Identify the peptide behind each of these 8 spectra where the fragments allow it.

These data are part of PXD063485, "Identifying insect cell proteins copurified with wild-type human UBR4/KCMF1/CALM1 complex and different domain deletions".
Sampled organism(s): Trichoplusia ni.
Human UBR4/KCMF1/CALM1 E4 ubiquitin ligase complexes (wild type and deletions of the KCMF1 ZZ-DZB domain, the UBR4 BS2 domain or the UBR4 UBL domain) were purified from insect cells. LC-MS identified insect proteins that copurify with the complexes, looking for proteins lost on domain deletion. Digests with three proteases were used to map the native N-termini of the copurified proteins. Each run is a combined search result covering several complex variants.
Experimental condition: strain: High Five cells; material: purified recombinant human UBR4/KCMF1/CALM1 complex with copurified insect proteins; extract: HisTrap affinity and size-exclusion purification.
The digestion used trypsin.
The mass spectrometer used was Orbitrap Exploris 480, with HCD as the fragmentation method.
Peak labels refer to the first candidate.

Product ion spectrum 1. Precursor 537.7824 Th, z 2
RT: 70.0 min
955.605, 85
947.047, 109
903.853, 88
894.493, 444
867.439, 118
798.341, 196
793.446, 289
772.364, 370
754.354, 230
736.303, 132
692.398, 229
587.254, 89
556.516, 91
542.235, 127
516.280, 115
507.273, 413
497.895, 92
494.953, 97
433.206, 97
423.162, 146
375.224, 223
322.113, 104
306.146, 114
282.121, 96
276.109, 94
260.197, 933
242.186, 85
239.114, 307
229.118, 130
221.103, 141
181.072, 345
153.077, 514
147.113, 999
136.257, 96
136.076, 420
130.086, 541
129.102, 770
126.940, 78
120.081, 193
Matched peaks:
y1 +K 147.113
y2 +L 260.197
y3 +D 375.224
y6 +GFL 692.398
y7 +T 793.446
y8 +T 894.493
b1 +(carb)-H 181.072
b2 +T 282.121
b5 +TGF 587.254
y1-H2O 129.102
y1-NH3 130.086
y2-H2O 242.186
a1 153.077
int LD 229.118
int TGF 306.146
int GFLD 433.206
immonium F 120.081
Proposed peptides:
- (carb)-HTTGFLDLK (90%)
Calculated mass: 1073.5506 Da; Share of listed intensity explained: 63%; Cleavages seen: 7 of 8

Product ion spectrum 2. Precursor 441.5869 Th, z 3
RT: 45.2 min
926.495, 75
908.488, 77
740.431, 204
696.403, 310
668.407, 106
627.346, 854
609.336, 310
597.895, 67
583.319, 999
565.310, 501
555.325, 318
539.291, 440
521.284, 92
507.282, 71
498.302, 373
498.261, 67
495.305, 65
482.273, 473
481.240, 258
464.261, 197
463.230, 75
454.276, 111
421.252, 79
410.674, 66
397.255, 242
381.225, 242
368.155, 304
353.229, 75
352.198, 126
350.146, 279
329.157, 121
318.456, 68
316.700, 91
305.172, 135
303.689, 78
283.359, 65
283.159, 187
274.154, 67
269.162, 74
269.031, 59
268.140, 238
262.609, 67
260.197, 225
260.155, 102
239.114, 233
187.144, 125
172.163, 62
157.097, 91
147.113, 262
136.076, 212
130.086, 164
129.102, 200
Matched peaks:
y1 +K 147.113
y2 +L 260.197
y3 +H 397.255
y4 +T 498.302
y5 +E 627.346
y6 +L 740.431
b2 +(pyro)-ER 268.140
b3 +L 381.225
b4 +T 482.273
b5 +T 583.319
b6 +L 696.403
b8 +ET 926.495
y1-H2O 129.102
y1-NH3 130.086
y5-H2O 609.336
y5-H2O++ 305.172
b4-H2O 464.261
b5-H2O 565.310
b5-H2O++ 283.159
b8-H2O 908.488
a3 353.229
a4 454.276
a5 555.325
a6 668.407
int TH 239.114
int ETH-H2O 350.146
int THL 352.198
int ETH 368.155
int LETH 481.240
Proposed peptides:
- (pyro)-ERLTTLETHLK (70%)

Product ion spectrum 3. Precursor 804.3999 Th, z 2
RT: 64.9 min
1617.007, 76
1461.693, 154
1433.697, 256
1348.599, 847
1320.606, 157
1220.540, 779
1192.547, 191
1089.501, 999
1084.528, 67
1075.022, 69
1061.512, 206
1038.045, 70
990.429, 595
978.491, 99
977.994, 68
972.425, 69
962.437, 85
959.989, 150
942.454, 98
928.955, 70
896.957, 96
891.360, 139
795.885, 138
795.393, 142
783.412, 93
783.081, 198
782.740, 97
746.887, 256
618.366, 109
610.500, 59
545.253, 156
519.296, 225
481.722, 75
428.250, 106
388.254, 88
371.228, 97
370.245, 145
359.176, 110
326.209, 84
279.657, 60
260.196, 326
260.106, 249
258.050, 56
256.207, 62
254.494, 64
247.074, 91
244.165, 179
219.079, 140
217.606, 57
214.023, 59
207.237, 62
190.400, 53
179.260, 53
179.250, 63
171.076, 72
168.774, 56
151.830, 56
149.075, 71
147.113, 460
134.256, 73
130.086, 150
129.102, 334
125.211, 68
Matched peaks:
y1 +K 147.113
y2 +I 260.196
y3 +Q 388.254
y4 +M 519.296
y5 +V 618.366
y13++ 746.887
b2 +DM 247.074
b8 891.360
b9 +V 990.429
b10 +V 1089.501
b10++ 545.253
b11 +M 1220.540
b12 +Q 1348.599
b13 +I 1461.693
y1-H2O 129.102
y1-NH3 130.086
y3-H2O 370.245
y3-NH3 371.228
b9-H2O 972.425
a2 219.079
a9 962.437
a11 1192.547
a12 1320.606
a13 1433.697
prec-H2O++ 795.393
prec-NH3++ 795.885
int MQ 260.106
int VMQ 359.176
Proposed peptides:
- DMATNRDSVVMQIK (99%)
Calculated mass: 1606.7807 Da; Share of listed intensity explained: 72%; Cleavages seen: 8 of 13

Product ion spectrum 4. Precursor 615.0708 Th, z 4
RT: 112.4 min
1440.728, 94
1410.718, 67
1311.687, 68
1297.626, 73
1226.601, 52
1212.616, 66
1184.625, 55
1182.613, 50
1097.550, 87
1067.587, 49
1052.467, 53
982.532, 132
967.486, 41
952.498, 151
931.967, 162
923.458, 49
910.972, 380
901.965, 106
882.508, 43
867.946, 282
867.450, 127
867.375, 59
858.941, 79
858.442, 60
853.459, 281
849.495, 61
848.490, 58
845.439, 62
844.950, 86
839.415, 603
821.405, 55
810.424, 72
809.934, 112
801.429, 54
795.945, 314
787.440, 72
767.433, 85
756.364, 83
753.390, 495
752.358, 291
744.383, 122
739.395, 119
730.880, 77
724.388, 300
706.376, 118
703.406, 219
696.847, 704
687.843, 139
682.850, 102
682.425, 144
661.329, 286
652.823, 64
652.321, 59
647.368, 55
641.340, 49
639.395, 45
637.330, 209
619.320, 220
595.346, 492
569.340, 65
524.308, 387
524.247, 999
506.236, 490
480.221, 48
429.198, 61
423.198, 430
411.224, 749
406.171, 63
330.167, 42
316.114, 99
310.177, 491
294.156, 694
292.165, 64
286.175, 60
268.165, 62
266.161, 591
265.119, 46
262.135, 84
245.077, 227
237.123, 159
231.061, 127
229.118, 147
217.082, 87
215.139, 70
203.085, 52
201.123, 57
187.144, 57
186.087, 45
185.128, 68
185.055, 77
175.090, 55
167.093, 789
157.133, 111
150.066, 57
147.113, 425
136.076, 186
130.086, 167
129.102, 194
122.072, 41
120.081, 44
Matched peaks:
y1 +K 147.113
y2 +Y 310.177
y3 +T 411.224
y4 +I 524.308
y5 +A 595.346
y6 +E 724.388
y7 +D 839.415
y8 +L 952.498
y12++ 703.406
y13++ +Q 767.433
y14++ +G 795.945
y15++ +D 853.459
y16++ +D 910.972
b2 +H(cam)V 294.156
b3 +E 423.198
b4 +T 524.247
b5 +L 637.330
b6 +D 752.358
b9 +DGQ 1052.467
b11++ +LR 661.329
b12++ +A 696.847
b13++ +L 753.390
b14++ +L 809.934
b15++ +D 867.450
b16++ +E 931.967
b17++ +A 967.486
y1-H2O 129.102
y1-NH3 130.086
y2-H2O 292.165
y6-H2O 706.376
y7-H2O 821.405
y14-NH3++ 787.440
y15-NH3++ 844.950
y16-H2O++ 901.965
b4-H2O 506.236
b5-H2O 619.320
b11-H2O++ 652.321
b12-H2O++ 687.843
b13-H2O++ 744.383
b15-H2O++ 858.442
b16-NH3++ 923.458
a1 167.093
a2 266.161
int AL-CO 157.133
int AL 185.128
int GQ 186.087
int TL-CO 187.144
int VE-CO 201.123
int TL 215.139
int DE-CO 217.082
int VE 229.118
int DD 231.061
int TY-CO 237.123
int DE 245.077
int TY 265.119
int AIT-H2O 268.165
int AIT 286.175
int DEA 316.114
int VET 330.167
int LDEA 429.198
immonium Y 136.076
b11-H2O++ iso1 652.823
b15-H2O++ iso1 858.941
Proposed peptides:
- H(cam)VETLDDGQLRALLDEAITYK (55%)
- (cam)-HVETLDDGQLRALLDEAITYK (15%)
Same sequence; the site is what is uncertain.

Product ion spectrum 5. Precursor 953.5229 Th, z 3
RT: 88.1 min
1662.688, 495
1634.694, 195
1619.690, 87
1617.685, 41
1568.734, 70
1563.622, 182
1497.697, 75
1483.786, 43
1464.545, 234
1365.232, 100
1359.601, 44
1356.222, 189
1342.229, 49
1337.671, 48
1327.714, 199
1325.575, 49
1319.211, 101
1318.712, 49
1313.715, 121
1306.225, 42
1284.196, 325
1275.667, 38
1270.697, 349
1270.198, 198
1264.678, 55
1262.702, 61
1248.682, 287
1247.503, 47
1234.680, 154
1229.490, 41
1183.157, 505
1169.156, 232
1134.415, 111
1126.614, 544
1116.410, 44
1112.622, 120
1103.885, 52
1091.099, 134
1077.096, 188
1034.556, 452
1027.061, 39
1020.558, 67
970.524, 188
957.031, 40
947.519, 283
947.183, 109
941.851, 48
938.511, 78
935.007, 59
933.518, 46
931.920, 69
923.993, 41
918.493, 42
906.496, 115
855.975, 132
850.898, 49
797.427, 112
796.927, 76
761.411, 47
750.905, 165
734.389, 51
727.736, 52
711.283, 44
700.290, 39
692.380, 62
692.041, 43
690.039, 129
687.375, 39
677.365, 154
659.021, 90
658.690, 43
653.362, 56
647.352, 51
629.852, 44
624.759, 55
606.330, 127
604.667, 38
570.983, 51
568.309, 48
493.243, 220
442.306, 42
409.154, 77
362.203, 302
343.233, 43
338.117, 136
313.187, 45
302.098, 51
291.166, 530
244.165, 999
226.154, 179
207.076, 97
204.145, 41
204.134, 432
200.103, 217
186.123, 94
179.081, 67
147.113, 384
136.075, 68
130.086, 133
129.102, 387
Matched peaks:
y1 +K 147.113
y2 +G 204.134
y3 +S 291.166
y4 +A 362.203
y5 +M 493.243
y6 +L 606.330
y7 +A 677.365
b2 +AQ 200.103
b3 +I 313.187
b11++ 629.852
b13++ +NQ 750.905
b15++ +PL 855.975
b16++ +T 906.496
b17++ +Q 970.524
b18++ +Q 1034.556
b19++ +I 1091.099
b20++ +A 1126.614
b21++ +L 1183.157
b22++ +M 1248.682
b23++ +A 1284.196
b24++ +S 1327.714
b25++ +G 1356.222
y1-H2O 129.102
y1-NH3 130.086
y2-H2O 186.123
y23-NH3++ 1264.678
b13-NH3 1483.786
b24-H2O++ 1318.712
prec-H2O+++ 947.183
prec-NH3+++ 947.519
int PLTQQ 568.309
immonium Y 136.075
b24-H2O++ iso1 1319.211
Proposed peptides:
- AQITAYRNLARNQPLTQQIALMASGK at M+1 (98%)
Calculated mass: 2856.5392 Da; Share of listed intensity explained: 51%; Cleavages seen: 15 of 25

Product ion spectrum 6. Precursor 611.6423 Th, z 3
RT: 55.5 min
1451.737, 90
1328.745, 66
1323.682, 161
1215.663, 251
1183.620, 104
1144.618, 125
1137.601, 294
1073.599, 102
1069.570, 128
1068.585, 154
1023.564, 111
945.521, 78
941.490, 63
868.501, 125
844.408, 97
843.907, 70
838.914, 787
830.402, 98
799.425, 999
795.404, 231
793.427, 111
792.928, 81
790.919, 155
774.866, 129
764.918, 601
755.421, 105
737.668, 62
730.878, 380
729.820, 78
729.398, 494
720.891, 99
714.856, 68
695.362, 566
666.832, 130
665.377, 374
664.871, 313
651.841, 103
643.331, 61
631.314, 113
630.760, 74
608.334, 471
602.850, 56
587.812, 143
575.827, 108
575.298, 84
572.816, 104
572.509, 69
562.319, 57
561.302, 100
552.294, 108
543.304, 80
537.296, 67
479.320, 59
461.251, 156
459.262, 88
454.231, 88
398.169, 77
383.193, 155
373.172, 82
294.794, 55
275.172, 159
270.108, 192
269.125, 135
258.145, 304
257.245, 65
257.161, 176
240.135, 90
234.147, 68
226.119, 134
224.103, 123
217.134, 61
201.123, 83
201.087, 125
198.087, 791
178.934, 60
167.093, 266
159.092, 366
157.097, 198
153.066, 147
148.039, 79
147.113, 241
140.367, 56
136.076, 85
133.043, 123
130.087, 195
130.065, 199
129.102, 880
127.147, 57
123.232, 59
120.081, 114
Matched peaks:
y1 +K 147.113
y7++ 459.262
y9++ +AD 552.294
y10++ +A 587.812
y11++ +Q 651.841
y12++ +S 695.362
y13++ +A 730.878
y14++ +E 795.404
y15++ +S 838.914
b1 +(carb)-L 157.097
b3 +SE 373.172
b15++ 843.907
y1-NH3 130.087
y11-NH3++ 643.331
y15-NH3++ 830.402
b2-H2O 226.119
a1 129.102
b15++ iso1 844.408
Proposed peptides:
- (carb)-LSEASQAADESERIRK (90%)
Calculated mass: 1831.9024 Da; Share of listed intensity explained: 28%; Cleavages seen: 9 of 15

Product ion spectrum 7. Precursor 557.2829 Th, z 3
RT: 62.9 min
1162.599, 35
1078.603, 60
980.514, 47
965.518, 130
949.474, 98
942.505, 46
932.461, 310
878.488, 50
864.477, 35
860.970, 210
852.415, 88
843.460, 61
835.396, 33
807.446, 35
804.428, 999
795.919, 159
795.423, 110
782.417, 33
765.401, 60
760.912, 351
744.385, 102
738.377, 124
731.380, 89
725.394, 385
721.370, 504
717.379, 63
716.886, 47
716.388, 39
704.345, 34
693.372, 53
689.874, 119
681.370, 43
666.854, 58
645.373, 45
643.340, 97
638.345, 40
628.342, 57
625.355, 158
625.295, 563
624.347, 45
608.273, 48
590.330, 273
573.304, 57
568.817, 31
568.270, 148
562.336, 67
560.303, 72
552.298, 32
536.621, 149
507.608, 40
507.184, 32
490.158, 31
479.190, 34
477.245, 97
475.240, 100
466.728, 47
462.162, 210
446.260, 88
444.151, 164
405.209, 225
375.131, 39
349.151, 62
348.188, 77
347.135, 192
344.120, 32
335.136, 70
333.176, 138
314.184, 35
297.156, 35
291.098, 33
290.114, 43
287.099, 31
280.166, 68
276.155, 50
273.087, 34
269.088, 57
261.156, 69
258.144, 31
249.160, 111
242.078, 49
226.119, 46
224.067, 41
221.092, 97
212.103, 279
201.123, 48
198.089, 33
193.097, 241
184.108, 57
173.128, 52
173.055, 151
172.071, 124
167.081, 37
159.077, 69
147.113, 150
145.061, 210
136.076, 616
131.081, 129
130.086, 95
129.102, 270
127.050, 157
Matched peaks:
y1 +K 147.113
y2 +N 261.156
y2++ 131.081
y3 +S 348.188
y4 +G 405.209
y5 +Y 568.270
y6 +G 625.295
y7 +I 738.377
y8 +N 852.415
y9 +P 949.474
y9++ 475.240
b3 +KGQ 314.184
b4 +Y 477.245
b5 +L 590.330
b6 +M 721.370
b8 +PN 932.461
y1-H2O 129.102
y1-NH3 130.086
y6-NH3 608.273
y8-NH3 835.396
b3-NH3 297.156
b5-NH3 573.304
b6-NH3 704.345
a5 562.336
a6 693.372
int GQY 349.151
immonium Y 136.076
Proposed peptides:
- KGQYLMPNIGYGSNK (99%)
Calculated mass: 1668.8294 Da; Share of listed intensity explained: 37%; Cleavages seen: 12 of 14

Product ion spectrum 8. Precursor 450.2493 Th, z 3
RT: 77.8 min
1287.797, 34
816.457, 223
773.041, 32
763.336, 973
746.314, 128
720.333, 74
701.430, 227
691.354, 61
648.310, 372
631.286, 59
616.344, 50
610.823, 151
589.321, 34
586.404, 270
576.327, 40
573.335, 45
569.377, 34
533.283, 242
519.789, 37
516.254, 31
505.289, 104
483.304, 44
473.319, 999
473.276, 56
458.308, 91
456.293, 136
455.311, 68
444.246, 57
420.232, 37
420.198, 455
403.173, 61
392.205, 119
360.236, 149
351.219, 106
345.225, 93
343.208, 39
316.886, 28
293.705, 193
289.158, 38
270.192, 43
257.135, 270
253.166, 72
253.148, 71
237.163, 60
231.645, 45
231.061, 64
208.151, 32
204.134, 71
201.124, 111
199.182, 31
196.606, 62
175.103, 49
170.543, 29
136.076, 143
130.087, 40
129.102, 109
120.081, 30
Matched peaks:
y2 +GK 204.134
y3 +R 360.236
y4 +L 473.319
y4++ 237.163
y5 +I 586.404
y5++ 293.705
y6 +D 701.430
y6++ 351.219
y7 +D 816.457
b2 +(carb)-GR 257.135
b3 +Y 420.198
b4 +L 533.283
b5 +D 648.310
b6 +D 763.336
y1-H2O 129.102
y1-NH3 130.087
y3-NH3 343.208
y4-H2O 455.311
y4-NH3 456.293
y5-NH3 569.377
y10-NH3++ 616.344
b3-NH3 403.173
b4-NH3 516.254
b5-NH3 631.286
b6-NH3 746.314
a3 392.205
a4 505.289
prec-H2O+++ 444.246
int DD 231.061
int LR 270.192
immonium Y 136.076
Proposed peptides:
- (carb)-GRYLDDILRGK (90%)
Calculated mass: 1347.7259 Da; Share of listed intensity explained: 81%; Cleavages seen: 8 of 10